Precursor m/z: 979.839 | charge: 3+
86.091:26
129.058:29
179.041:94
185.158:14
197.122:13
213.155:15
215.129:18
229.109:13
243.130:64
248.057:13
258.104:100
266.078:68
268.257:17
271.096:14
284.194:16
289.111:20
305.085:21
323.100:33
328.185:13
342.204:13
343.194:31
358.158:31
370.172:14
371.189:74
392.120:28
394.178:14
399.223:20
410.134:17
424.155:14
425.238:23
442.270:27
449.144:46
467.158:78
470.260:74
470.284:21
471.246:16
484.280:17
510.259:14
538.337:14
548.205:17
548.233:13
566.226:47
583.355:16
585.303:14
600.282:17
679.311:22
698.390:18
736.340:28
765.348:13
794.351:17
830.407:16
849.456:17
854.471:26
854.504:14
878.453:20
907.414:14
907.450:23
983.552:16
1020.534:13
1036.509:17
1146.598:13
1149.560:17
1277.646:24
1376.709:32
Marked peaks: 266.078: y2 | 323.100: y3 | 410.134: y4 | 467.158: y5 | 566.226: y6 | 679.311: y7 | 736.340: y8 | 258.104: b3 | 371.189: b4 | 470.260: b5 | 583.355: b6 | 854.471: b9 | 305.085: y3-H2O | 392.120: y4-H2O | 449.144: y5-H2O | 548.205: y6-H2O | 442.270: a5 | 328.185: int. VLD | 342.204: int. EIV | 394.178: int. YMV | 399.223: int. DILG | 424.155: int. EYM | 471.246: int. LEDI
Top candidate: GAEIVLDGVEYMVLELEDILGIVGSGSC(cam) (fairly high)
Mods: carbamidomethylation on C28
Chemical formula: C128H209N29O45S2
Calculated mass: 2936.4399 Da
Matched intensity: 48%
Bonds covered: 12 of 27
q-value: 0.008
Cleavage: one end was not made by the enzyme
Stretches of unproven order: G1-E3, D7-V9, E10-L20, S27-C28

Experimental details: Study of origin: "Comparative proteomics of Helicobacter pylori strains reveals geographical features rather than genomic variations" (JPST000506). Recorded for this sample: organism: Helicobacter pylori. Protease for the digest: trypsin.